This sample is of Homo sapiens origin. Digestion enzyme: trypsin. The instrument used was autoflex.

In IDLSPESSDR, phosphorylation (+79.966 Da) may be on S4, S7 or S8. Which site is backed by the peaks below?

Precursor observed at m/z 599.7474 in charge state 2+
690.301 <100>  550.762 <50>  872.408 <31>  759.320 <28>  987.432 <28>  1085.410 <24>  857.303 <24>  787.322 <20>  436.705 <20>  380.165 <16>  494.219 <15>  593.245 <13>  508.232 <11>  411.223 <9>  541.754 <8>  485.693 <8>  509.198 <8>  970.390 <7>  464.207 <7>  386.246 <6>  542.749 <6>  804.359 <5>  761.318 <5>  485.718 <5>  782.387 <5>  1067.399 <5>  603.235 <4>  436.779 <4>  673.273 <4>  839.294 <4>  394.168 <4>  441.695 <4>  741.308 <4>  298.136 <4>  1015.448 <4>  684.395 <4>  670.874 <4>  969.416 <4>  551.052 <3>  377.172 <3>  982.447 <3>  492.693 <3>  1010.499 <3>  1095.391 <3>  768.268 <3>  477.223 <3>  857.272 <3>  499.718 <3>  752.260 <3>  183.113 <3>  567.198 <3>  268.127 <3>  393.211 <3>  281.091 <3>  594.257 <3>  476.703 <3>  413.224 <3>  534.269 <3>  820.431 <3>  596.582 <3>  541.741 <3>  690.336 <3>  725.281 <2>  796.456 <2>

Ion(s) b4 at 509.198, y5 at 593.245 and y6 at 690.301: match for S4, no match for S7. Putting the modification on S4 matches b4 at 509.198, y5 at 593.245 and y6 at 690.301; putting it on S8 does not. The modified residue is S4: IDLS[Phospho]PESSDR.

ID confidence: secure, 99%
Identified fragments:
int(LS[Phospho]): 281.091
y3: 377.172
y7-H3PO4++: 380.165
b4-H3PO4: 411.223
y8-H3PO4++: 436.705
y4: 464.207
y8++: 485.693
y9-H3PO4++: 494.219
b4: 509.198
precursor-H3PO4++: 550.762
y5: 593.245
y6-NH3: 673.273
y6: 690.301
y7-H3PO4: 759.320
y7-H2O: 839.294
y7: 857.303
y8-H3PO4: 872.408
y8: 970.390
y9-H3PO4: 987.432
y9-H2O: 1067.399
y9: 1085.410